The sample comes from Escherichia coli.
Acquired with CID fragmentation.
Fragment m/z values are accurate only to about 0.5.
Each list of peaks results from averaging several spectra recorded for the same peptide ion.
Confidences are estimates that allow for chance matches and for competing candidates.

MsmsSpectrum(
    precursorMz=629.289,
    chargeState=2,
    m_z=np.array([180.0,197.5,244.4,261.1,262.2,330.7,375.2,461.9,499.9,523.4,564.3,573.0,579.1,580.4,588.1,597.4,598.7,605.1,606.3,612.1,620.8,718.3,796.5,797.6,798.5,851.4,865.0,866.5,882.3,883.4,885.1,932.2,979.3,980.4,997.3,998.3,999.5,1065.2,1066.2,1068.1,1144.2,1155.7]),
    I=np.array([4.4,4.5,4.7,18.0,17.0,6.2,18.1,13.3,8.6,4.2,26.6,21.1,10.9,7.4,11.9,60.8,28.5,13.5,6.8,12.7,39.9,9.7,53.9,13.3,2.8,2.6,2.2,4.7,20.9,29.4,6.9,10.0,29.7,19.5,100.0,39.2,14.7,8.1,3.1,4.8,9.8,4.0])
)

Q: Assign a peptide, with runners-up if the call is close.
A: LM(+15.99)NSC(+57.02)GGFLSR 99%

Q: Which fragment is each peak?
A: 579.1: y5 | 796.5: y7 | 997.3: y9 | 573.0: y10(2+) | 261.1: b2 | 461.9: b4 | 605.1: b5-NH3 | 718.3: b7-H2O | 375.2: y3 or b3 | 883.4: y8 or b8 | 979.3: b9-NH3 or y9-H2O | 797.6: y7 M+1 | 998.3: y9 M+1

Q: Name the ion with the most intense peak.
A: The peak at m/z 997.3 is assigned to y9, which represents the last 9 residues (NSCGGFLSR), charge 1+.

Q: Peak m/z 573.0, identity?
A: The peak at m/z 573.0 is y10(2+): the last 10 residues (MNSCGGFLSR), charge 2+.

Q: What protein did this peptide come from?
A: Probable dimethyl sulfoxide reductase chain YnfF (ynfF, P77783), residues 180 to 190.